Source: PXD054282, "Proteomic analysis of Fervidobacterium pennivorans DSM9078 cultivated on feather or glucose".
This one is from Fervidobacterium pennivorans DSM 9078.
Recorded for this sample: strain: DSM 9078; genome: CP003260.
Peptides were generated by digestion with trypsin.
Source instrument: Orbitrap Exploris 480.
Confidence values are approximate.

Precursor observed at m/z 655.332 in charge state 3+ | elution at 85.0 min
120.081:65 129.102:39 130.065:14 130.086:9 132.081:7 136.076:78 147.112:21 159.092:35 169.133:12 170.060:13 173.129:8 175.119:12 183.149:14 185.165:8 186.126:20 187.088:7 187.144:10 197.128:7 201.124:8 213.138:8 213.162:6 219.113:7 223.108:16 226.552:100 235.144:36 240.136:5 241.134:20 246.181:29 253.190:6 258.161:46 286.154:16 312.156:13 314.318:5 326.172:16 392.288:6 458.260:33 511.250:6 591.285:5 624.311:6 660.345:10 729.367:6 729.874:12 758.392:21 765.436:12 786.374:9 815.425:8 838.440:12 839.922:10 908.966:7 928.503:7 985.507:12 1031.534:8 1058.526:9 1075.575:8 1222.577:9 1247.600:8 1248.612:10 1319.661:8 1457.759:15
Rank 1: WVYPVDEFLKNDPDVK 0.99
Modified residues: none
Molecular formula: C93H134N20O27
Calculated mass: 1962.9727 Da
Bond coverage: 9 of 15
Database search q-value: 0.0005
Species: Fervidobacterium pennivorans
Precursor neutral mass: 1962.974 Da
Termini: one end was not made by the enzyme
Peak identities: 120.081 = imm F, 129.102 = y1-H2O, 130.086 = y1-NH3, 136.076 = imm Y, 147.112 = y1, 159.092 = imm W, 169.133 = PV-CO internal, 197.128 = PV internal, 246.181 = y2, 258.161 = a2, 286.154 = b2, 312.156 = PVD internal, 458.260 = y4, 758.392 = y13 2+, 815.425 = y7, 839.922 = y14 2+, 928.503 = y8, 1075.575 = y9, 1319.661 = y11